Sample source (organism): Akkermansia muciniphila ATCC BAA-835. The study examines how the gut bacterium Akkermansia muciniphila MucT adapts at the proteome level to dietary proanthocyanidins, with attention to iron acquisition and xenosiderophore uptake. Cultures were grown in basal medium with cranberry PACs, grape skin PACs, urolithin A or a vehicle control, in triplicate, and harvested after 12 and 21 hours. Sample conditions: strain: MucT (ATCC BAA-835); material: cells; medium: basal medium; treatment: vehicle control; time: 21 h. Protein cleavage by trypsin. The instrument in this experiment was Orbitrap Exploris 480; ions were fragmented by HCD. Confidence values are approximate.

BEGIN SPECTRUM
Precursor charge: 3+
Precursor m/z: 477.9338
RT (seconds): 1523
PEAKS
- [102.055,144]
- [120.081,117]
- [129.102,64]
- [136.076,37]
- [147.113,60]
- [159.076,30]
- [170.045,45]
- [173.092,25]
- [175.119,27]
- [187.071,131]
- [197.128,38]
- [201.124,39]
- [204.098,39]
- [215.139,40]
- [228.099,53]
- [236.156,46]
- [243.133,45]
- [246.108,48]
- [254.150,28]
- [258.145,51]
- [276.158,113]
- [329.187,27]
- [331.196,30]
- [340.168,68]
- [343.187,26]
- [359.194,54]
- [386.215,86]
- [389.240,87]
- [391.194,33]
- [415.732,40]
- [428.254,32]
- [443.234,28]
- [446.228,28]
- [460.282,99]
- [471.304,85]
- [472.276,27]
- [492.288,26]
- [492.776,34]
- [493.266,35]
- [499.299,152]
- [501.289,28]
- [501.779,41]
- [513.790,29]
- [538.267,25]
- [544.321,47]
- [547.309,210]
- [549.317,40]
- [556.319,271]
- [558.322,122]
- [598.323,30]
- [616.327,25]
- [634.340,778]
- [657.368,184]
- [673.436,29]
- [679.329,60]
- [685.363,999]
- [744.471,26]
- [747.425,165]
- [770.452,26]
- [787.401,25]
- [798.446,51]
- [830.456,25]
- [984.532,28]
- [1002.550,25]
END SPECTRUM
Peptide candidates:
  ARASLGEISSALEK [99%]
Elemental formula: C60H106N18O22; Matched intensity: 75%; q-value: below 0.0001; Taxon: Akkermansia muciniphila; Neutral mass: 1430.780 Da
Assignments: 102.055: imm E; 129.102: y1-H2O; 147.113: y1; 159.076: AS internal; 187.071: GE internal; 201.124: SL internal; 215.139: EI-CO internal; 228.099: SSA-H2O internal; 243.133: EI internal; 246.108: SSA internal; 258.145: y2-H2O; 276.158: y2; 343.187: b7²⁺; 359.194: ISSA internal; 386.215: b4; 389.240: y3; 460.282: y4; 471.304: a5; 499.299: b5; 547.309: y5; 556.319: b6; 616.327: y6-H2O; 634.340: y6; 657.368: a7; 685.363: b7; 747.425: y7; 770.452: a8; 798.446: b8